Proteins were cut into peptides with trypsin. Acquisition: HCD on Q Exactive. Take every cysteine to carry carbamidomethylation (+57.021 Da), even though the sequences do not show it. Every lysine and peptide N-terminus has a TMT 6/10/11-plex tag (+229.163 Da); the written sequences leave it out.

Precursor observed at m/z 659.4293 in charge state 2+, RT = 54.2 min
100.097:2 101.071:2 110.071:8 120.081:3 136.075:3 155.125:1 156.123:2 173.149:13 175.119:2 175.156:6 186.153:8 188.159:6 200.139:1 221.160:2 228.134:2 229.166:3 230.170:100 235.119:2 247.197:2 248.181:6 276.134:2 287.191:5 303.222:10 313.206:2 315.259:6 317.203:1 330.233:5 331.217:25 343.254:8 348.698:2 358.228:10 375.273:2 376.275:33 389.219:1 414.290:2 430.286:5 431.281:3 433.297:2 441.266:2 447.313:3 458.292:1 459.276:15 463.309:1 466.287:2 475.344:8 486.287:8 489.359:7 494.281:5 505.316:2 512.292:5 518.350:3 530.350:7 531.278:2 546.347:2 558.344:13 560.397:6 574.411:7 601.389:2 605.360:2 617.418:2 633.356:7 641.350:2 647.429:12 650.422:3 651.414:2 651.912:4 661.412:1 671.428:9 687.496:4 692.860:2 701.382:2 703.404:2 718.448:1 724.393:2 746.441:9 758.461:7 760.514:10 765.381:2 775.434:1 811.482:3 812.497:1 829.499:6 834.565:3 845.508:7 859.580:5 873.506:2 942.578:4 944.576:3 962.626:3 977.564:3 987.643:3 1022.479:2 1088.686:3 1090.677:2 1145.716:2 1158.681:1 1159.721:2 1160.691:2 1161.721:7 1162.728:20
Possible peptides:
1. TQVLSALK	very high, 99%
Modifications: only the fixed ones | Molecular formula: C54[13C]8H110N12[15N]2O16 | Calculated mass: 1316.8433 Da | Backbone bonds with an ion: 7 of 7 | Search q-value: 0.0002 | Order not shown by the fragments: none
What each peak is:
* 376.275 = y1
* 489.359 = y2
* 560.397 = y3
* 647.429 = y4
* 760.514 = y5
* 859.580 = y6
* 987.643 = y7
* 331.217 = b1
* 459.276 = b2
* 558.344 = b3
* 671.428 = b4
* 758.461 = b5
* 829.499 = b6
* 942.578 = b7
* 441.266 = b2-H2O
* 811.482 = b6-H2O
* 303.222 = a1
* 431.281 = a2
* 530.350 = a3
* 650.422 = precursor-H2O++
* 101.071 = Q immonium
* 230.170 = intact tag